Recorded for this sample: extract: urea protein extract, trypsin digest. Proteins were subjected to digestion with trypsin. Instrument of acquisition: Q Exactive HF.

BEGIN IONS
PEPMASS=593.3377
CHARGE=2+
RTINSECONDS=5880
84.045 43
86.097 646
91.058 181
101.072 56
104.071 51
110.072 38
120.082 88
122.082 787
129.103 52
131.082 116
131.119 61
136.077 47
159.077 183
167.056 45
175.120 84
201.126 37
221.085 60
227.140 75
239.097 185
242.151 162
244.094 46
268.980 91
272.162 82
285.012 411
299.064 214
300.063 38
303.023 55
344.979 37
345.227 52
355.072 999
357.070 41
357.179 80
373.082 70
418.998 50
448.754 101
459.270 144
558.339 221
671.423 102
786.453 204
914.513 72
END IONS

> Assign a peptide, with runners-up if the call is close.
SALQDIVNAVR (99%)

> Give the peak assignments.
84.045 imm(Q-NH3)
86.097 imm(L/I)
101.072 imm(Q)
131.082 a2
159.077 b2
175.120 y1
272.162 b3
345.227 y3
357.179 int(LQD)
448.754 y8-H2O++
459.270 y4
558.339 y5
671.423 y6
786.453 y7
914.513 y8

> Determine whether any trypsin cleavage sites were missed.
Missed sites: 0.

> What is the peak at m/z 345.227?
The identity of the m/z 345.227 peak is y3: the last 3 residues (AVR), charge 1+.

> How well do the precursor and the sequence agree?
The calculated m/z is 593.3329, so the error is +8.0 ppm.